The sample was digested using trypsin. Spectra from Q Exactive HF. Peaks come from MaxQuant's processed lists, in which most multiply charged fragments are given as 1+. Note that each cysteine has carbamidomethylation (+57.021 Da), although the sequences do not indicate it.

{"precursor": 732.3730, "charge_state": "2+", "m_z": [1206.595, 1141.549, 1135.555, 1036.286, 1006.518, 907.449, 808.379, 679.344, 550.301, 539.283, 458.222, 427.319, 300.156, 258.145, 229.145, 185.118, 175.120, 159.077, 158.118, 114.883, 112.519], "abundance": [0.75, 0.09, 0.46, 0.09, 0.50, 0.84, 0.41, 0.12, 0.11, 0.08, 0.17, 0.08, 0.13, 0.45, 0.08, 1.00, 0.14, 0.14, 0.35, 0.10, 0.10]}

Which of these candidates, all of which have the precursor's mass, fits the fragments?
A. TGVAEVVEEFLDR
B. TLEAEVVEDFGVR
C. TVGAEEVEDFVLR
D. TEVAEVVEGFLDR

Option A.

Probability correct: 0.99
Interpreted peaks: 159.077 = b2; 175.120 = y1; 258.145 = b3; 300.156 = int VAE; 458.222 = b5; 539.283 = b6-H2O; 550.301 = y4; 679.344 = y5; 808.379 = y6; 907.449 = y7; 1006.518 = y8; 1135.555 = y9; 1206.595 = y10